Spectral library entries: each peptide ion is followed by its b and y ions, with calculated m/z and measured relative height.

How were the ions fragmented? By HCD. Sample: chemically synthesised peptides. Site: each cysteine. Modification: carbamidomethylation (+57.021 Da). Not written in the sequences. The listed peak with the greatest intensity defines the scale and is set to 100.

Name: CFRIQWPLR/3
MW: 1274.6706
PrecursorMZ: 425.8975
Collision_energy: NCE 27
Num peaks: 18
175.1190 18 y1
193.1315 18 y3²⁺
232.6074 4 b3²⁺
286.1712 2 y4²⁺
288.2030 8 y2
289.1494 2 b4²⁺
353.1787 12 b5²⁺
385.2558 100 y3
446.2184 3 b6²⁺
464.2075 11 b3
484.7931 26 y7²⁺
558.3273 25 y8²⁺
571.3351 29 y4
577.2915 11 b4
699.3937 4 y5
705.3501 40 b5
812.4777 2 y6
891.4294 3 b6

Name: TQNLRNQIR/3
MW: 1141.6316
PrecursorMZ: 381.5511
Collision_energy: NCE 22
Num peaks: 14
175.1190 2 y1
230.1135 10 b2
288.2030 1 y2
307.1745 1 b5²⁺
343.7065 4 y5²⁺
344.1565 1 b3
364.1959 3 b6²⁺
400.2485 8 y6²⁺
416.2616 1 y3
428.2252 1 b7²⁺
457.2700 100 y7²⁺
484.7672 1 b8²⁺
521.2993 42 y8²⁺
530.3045 2 y4

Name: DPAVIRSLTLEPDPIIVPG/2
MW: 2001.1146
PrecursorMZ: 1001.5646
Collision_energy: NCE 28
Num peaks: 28
173.0921 100 y2
213.0870 12 b2
272.1605 27 y3
284.1241 13 b3
383.1925 10 b4
496.2766 3 b5
533.8164 1 b10²⁺
595.3813 2 y6
598.3377 11 b11²⁺
646.8641 1 b12²⁺
652.3777 5 b6
704.3776 8 b13²⁺
739.4097 4 b7
752.9039 35 b14²⁺
807.4611 3 y8
809.4460 23 b15²⁺
852.4938 20 b8
865.9880 12 b16²⁺
915.5222 6 b17²⁺
936.5037 4 y9
953.5414 11 b9
1066.6255 43 b10
1195.6681 73 b11
1292.7208 8 b12
1407.7478 40 b13
1617.8846 11 b15
1730.9688 9 b16
1830.0371 13 b17

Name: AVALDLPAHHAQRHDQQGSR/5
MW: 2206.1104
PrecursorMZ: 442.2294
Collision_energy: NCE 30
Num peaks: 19
171.1128 20 b2
175.1190 3 y1
242.1499 5 b3
319.1725 2 y3
440.5486 3 y11³⁺
486.2349 22 y12³⁺
492.2419 2 y8²⁺
509.9139 10 y13³⁺
542.2648 100 y14³⁺
556.2712 3 y9²⁺
575.2896 7 y5
579.9595 23 y15³⁺
591.7898 17 y10²⁺
618.3018 27 y16³⁺
655.9965 6 y17³⁺
660.3192 29 y11²⁺
728.8487 11 y12²⁺
764.3672 12 y13²⁺
812.8936 27 y14²⁺

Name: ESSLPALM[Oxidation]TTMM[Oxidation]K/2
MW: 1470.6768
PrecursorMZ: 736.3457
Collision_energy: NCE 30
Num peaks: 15
147.1128 3 y1
217.0819 6 b2
304.1139 27 b3
417.1980 2 b4
425.1887 2 y3
444.2054 2 y7²⁺
526.2364 2 y4
528.2503 77 y9²⁺
584.7924 6 y10²⁺
627.2841 10 y5
774.3195 14 y6
887.4035 13 y7
958.4406 13 y8
1055.4934 100 y9
1255.6095 2 y11

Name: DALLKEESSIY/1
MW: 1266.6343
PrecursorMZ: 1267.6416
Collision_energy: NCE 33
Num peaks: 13
182.0812 1 y1
187.0713 20 b2
295.1652 1 y2
300.1554 100 b3
413.2395 23 b4
541.3344 3 b5
670.3770 18 b6
799.4196 9 b7
855.4094 4 y7
886.4517 2 b8
968.4935 1 y8
973.4836 1 b9
1086.5677 1 b10

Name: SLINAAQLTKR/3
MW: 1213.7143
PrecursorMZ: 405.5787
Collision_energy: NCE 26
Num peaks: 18
175.1190 4 y1
201.1234 23 b2
303.2139 1 y2
314.2074 2 b3
323.2057 1 y5²⁺
358.7243 8 y6²⁺
394.2429 17 y7²⁺
404.2616 4 y3
428.2504 1 b4
451.2643 58 y8²⁺
499.2875 8 b5
507.8064 100 y9²⁺
517.3456 8 y4
564.3484 3 y10²⁺
645.4042 12 y5
716.4413 14 y6
787.4785 13 y7
901.5214 5 y8

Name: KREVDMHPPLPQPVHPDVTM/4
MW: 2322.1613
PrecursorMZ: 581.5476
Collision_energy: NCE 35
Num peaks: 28
150.0583 100 y1
251.1060 21 y2
285.2033 1 b2
331.8360 2 b8³⁺
401.8816 2 b10³⁺
414.2459 1 b3
448.2207 2 y8²⁺
448.7240 38 b7²⁺
476.9187 3 b12³⁺
497.2504 26 b8²⁺
545.7767 12 b9²⁺
562.2542 3 y5
587.9788 8 b15³⁺
602.3188 67 b10²⁺
620.3297 2 b16³⁺
628.3413 34 b5
650.8452 4 b11²⁺
658.6720 50 b17³⁺
691.6948 8 b18³⁺
714.8745 25 b12²⁺
732.3627 2 y19³⁺
759.3818 9 b6
763.4008 4 b13²⁺
812.9351 23 b14²⁺
881.4645 21 b15²⁺
895.4342 9 y8
896.4407 69 b7
1203.6302 3 b10

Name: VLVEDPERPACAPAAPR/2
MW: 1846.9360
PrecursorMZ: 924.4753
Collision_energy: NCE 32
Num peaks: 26
175.1190 2 y1
213.1598 7 b2
272.1717 3 y2
312.2282 1 b3
343.2088 1 y3
414.2459 1 y4
441.2708 1 b4
511.2987 3 y5
533.7823 8 y10²⁺
556.2977 1 b5
582.3358 1 y6
646.8300 100 y12²⁺
669.3295 1 b12²⁺
704.3435 7 y13²⁺
742.3665 1 y7
753.3745 1 b14²⁺
813.4036 1 y8
818.3990 1 y15²⁺
874.9410 1 y16²⁺
910.4564 11 y9
938.4942 2 b8
1266.6147 1 b11
1337.6519 1 b12
1505.7417 1 b14
1576.7788 2 b15
1673.8315 1 b16

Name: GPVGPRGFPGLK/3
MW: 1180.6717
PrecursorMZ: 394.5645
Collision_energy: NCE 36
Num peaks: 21
147.1128 95 y1
155.0815 100 b2
207.6392 1 y4²⁺
254.1499 4 b3
260.1969 19 y2
311.1770 9 b7²⁺
317.2183 9 y3
384.7112 3 b8²⁺
414.2711 25 y4
433.2376 1 b9²⁺
436.2610 6 y8²⁺
464.7718 45 y9²⁺
514.3060 36 y10²⁺
561.3395 1 y5
562.8324 1 y11²⁺
618.3610 5 y6
768.4152 98 b8
865.4679 19 b9
871.5148 2 y8
922.4894 5 b10
928.5363 8 y9

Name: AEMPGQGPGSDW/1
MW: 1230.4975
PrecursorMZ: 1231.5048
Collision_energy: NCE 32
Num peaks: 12
201.0870 8 b2
205.0972 6 y1
320.1241 6 y2
561.2303 88 y5
614.2603 7 b6
618.2518 88 y6
671.2817 8 b7
746.3104 5 y7
803.3318 6 y8
900.3846 100 y9
1027.4149 4 b11
1031.4250 16 y10